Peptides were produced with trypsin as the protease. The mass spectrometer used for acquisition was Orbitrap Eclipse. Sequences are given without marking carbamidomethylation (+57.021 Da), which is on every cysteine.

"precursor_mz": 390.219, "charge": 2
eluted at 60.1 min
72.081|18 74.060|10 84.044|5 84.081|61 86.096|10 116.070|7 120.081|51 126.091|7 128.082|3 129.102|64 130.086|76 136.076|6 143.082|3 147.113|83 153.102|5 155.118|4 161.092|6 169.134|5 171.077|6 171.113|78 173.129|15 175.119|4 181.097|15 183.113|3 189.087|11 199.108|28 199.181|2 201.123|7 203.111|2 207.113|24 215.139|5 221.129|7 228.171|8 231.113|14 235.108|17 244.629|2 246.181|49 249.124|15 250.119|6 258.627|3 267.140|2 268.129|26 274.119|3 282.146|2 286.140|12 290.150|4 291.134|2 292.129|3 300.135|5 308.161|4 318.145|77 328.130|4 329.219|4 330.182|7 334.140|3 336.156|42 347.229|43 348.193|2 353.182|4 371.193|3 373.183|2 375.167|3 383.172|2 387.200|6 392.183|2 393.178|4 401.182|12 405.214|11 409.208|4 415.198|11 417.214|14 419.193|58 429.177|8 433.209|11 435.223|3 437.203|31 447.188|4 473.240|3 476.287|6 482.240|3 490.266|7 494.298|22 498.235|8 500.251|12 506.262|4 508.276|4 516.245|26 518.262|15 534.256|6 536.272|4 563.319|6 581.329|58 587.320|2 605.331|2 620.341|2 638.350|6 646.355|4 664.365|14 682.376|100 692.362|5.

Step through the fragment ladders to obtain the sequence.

Precursor: m/z 390.219; charge: 2+; neutral mass: 778.423 Da.

y series, read from the C-terminus, beginning at water plus a proton (19.018):
y1 147.113: +128.095 = K
y2 246.181: +99.068 = V
y3 347.229: +101.048 = T
y4 494.298: +147.069 = F
y5 581.329: +87.031 = S
y6 682.376: +101.047 = T
Between the last y ion and the whole peptide (MH+): 97.05 = P

b series read N-terminus first; origin at a proton (1.007):
b2 199.108: +198.101 = tentatively P + T, order unknown
b3 286.140: +87.032 = S
b4 433.209: +147.069 = F
b5 534.256: +101.047 = T
(MH+ - H2O) less the final b ion: 227.16 = tentatively K + V, order unknown

Peptide matched to the spectrum: PTSFTVK, computed mass 778.423 Da.

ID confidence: near certain, 99%
Assignments: 72.08 -> Imm-V; 74.06 -> Imm-T; 84.08 -> Imm-K-NH3; 120.08 -> Imm-F; 129.10 -> y1-H2O; 130.09 -> y1-NH3; 147.11 -> y1; 161.09 -> internal TS-CO; 171.08 -> internal TS-H2O; 171.11 -> a2; 173.13 -> internal TV-CO; 181.10 -> b2-H2O; 183.11 -> internal TV-H2O; 189.09 -> internal TS; 199.11 -> b2; 201.12 -> internal TV; 207.11 -> internal SF-CO; 221.13 -> internal FT-CO; 228.17 -> y2-H2O; 231.11 -> internal FT-H2O; 235.11 -> internal SF; 246.18 -> y2; 249.12 -> internal FT; 268.13 -> b3-H2O; 286.14 -> b3; 318.15 -> internal TSF-H2O; 329.22 -> y3-H2O; 330.18 -> internal FTV-H2O; 336.16 -> internal TSF; 347.23 -> y3; 348.19 -> internal FTV; 405.21 -> a4; 415.20 -> b4-H2O; 433.21 -> b4; 435.22 -> internal SFTV; 437.20 -> internal TSFT; 476.29 -> y4-H2O; 494.30 -> y4; 506.26 -> a5; 516.25 -> b5-H2O; 534.26 -> b5; 563.32 -> y5-H2O; 581.33 -> y5; 664.37 -> y6-H2O; 682.38 -> y6